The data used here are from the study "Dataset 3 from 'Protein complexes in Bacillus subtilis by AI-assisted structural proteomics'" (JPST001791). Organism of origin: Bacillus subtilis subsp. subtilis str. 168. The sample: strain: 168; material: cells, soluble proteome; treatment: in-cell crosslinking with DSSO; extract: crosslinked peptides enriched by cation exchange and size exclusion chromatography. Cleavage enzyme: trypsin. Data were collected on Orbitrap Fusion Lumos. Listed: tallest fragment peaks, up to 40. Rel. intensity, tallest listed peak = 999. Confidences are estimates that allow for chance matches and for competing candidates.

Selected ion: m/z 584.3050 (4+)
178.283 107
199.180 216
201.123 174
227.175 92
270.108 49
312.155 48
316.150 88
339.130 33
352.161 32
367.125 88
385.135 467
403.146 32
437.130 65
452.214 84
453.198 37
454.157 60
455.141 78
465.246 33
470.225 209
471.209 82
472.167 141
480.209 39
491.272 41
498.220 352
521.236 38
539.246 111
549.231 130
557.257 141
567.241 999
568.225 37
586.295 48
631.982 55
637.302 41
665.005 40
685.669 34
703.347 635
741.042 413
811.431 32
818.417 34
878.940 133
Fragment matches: 637.302 (y5), 878.940 (y16^2), 586.295 (y16^3), 631.982 (y17^3 +H), 665.005 (y18^3 +V), 703.347 (y19^3 +D), 741.042 (y20^3 +L), 227.175 (b2 +LL), 199.180 (a2), 352.161 (DVH internal), 465.246 (LDVH internal)
Call: LLDVHPQGAISFSGKFPDMFK
Assignment confidence: strong
Could also be: n/a
Intensity explained: 31%
Backbone bonds with an ion: 6 of 20
From protein: Iron-uptake system-binding protein (feuA, P40409)
Residues: 71-91
Observed mass: 2333.191 Da